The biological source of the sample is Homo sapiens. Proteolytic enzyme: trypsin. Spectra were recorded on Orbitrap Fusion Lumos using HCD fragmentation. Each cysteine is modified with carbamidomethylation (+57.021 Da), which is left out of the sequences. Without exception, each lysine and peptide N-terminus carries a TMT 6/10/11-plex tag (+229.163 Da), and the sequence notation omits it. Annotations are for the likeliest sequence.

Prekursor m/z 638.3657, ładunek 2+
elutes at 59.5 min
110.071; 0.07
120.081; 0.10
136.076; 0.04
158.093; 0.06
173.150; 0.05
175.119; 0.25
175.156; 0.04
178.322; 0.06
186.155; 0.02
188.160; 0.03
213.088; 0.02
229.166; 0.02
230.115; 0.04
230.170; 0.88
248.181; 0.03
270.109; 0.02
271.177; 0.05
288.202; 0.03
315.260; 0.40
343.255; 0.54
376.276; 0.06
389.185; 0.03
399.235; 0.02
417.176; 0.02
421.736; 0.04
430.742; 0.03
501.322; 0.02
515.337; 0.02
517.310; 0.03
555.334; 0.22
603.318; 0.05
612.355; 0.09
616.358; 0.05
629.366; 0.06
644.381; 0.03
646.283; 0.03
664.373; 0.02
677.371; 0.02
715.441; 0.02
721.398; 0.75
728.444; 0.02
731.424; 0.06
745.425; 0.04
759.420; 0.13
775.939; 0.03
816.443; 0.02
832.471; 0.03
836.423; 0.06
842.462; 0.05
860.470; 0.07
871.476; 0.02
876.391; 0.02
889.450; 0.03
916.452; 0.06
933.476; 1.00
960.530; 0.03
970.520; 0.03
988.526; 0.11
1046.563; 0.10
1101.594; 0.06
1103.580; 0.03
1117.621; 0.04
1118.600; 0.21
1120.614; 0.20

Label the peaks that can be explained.
  120.08 F immonium
  158.09 y_1-NH3+
  175.12 y_1+
  213.09 internal PD
  230.12 internal TQ
  230.17 whole tag
  270.11 internal PDG
  271.18 y_2-NH3+
  288.20 y_2+
  315.26 a_1+
  343.26 b_1+
  399.24 y_3-NH3+
  417.18 internal PDGF
  517.31 y_4+
  555.33 b_3+
  612.36 b_4+
  629.37 precursor-H2O++
  646.28 internal PDGFTQ
  664.37 y_5+
  721.40 y_6+
  731.42 a_5+
  759.42 b_5+
  832.47 a_6+
  836.42 y_7+
  842.46 b_6-H2O+
  860.47 b_6+
  916.45 y_8-NH3+
  933.48 y_8+
  960.53 a_7+
  970.52 b_7-H2O+
  988.53 b_7+

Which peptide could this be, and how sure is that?
LPDGFTQLR (confident, 99%)

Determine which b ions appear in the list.
b1, b3, b4, b5, b6 and b7.